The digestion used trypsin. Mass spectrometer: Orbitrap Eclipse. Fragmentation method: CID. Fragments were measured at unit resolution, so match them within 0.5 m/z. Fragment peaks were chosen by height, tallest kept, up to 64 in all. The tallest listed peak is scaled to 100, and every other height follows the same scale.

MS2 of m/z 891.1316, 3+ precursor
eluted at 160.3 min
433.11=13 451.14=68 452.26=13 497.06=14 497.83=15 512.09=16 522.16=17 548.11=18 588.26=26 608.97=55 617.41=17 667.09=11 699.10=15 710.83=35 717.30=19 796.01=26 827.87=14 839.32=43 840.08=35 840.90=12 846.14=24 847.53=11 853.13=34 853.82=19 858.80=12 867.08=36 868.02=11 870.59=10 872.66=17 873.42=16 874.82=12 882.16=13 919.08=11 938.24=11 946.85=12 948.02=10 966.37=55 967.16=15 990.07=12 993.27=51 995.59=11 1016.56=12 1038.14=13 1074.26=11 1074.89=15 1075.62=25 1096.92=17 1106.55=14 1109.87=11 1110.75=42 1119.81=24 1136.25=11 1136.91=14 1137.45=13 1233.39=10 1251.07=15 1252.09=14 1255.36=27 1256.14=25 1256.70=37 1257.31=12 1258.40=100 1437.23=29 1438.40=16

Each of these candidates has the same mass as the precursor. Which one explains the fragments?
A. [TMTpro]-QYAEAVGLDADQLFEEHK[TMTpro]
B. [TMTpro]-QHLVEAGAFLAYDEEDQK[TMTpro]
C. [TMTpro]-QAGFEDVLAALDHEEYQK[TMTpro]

A - [TMTpro]-QYAEAVGLDADQLFEEHK[TMTpro]. The b and y ion matches total 22 for A, 5 for B and 6 for C.

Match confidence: 0.99
Peak assignments: 433.11 (b1 or y1-H2O) | 451.14 (y1) | 452.26 (y1 iso1) | 497.06 (y5(2+)) | 588.26 (y2) | 667.09 (b3) | 699.10 (y3-H2O) | 710.83 (y9(2+)) | 717.30 (y3) | 796.01 (b4) | 846.14 (y4) | 853.13 (y12(2+)) | 867.08 (b5) | 868.02 (b5 iso1) | 938.24 (y14(2+) or a6) | 966.37 (b6) | 993.27 (y5) | 1106.55 (y6) | 1110.75 (b17(2+)) | 1119.81 (y17(2+)) | 1136.25 (b8) | 1233.39 (b9-H2O)